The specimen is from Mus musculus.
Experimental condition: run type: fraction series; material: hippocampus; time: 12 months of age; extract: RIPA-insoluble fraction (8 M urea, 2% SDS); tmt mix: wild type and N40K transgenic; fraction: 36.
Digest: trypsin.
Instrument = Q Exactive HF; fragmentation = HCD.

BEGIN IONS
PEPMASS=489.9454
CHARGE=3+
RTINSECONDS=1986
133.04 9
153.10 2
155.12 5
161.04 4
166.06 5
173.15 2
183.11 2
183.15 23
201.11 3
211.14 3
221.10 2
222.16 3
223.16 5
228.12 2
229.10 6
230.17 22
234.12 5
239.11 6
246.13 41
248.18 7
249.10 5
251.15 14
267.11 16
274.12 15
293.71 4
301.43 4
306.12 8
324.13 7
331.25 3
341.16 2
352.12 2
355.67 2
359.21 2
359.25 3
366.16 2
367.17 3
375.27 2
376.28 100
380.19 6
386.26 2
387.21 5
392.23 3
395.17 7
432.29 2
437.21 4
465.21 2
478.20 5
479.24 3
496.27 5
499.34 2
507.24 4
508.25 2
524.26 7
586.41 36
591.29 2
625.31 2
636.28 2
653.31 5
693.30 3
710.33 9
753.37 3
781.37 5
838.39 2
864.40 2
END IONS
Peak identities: {"y1 +K[TMT6plex]": 376.28, "y3 +PI": 586.41, "y3++": 293.71, "b2 +C[Carbamidomethyl]L": 274.12, "b3 +I": 387.21, "b4 +H": 524.26, "b5 +E": 653.31, "b6 +G": 710.33, "b6++": 355.67, "b7 +A": 781.37, "y1-NH3": 359.25, "b8-H2O": 864.40, "a1": 133.04, "a2": 246.13, "a3": 359.21, "a4": 496.27, "a5": 625.31, "a7": 753.37, "int(PI-CO)": 183.15, "int(PI)": 211.14, "int(IH-CO)": 223.16, "int(HE-CO)": 239.11, "int(HE-H2O)": 249.10, "int(IH)": 251.15, "int(HE)": 267.11, "int(HEG-H2O)": 306.12, "int(HEG)": 324.13, "int(IHE)": 380.19, "int(HEGA)": 395.17, "int(IHEG)": 437.21, "tag ion": 230.17}
Plausible peptides:
* C[Carbamidomethyl]LIHEGATPIK[TMT6plex]	0.99
Modifications: carbamidomethylation on C1 and a TMT 6/10/11-plex tag on K11
Molecular formula: C62[13C]4H111N16[15N]O18S
Theoretical neutral mass: 1466.8118 Da
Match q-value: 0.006
Protein: Basement membrane-specific heparan sulfate proteoglycan core protein (Hspg2, E9PZ16)
Taxon: Mus musculus
Measured neutral mass: 1466.814 Da
Residues whose order the peaks leave open: C1-L2, P9-I10